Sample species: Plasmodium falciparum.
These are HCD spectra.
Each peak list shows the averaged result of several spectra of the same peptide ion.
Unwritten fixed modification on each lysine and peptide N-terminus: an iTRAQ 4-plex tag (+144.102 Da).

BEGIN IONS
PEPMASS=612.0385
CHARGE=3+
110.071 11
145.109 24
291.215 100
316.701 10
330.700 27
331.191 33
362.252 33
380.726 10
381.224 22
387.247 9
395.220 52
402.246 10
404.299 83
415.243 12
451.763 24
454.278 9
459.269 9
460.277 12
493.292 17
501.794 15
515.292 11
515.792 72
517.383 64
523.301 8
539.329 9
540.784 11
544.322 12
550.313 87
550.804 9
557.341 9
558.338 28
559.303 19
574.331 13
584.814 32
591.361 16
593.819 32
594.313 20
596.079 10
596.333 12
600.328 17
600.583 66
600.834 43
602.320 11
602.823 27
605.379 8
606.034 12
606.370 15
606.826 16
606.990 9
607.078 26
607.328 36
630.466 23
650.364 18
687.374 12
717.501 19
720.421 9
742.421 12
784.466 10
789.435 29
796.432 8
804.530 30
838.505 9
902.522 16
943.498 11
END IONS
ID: KNEEIQSSLILK [99%]
Calculated monoisotopic mass: 1833.0937 Da | Cleavages seen: 9 of 11 | Residues whose order the peaks leave open: K1-E3
What each peak is: intact tag 145.109, y1 291.215, b3++ 330.700, b4++ 395.220, y2 404.299, b5++ 451.763, b6++ 515.792, y3 517.383, b7++ 559.303, b8-H2O++ 593.819, b8-NH3++ 594.313, b8++ 602.823, p-H2O+++ 606.034, p-H2O+++ M+1 606.370, y4 630.466, b9-H2O++ 650.364, y5 717.501, b4 789.435, y6 804.530, b5 902.522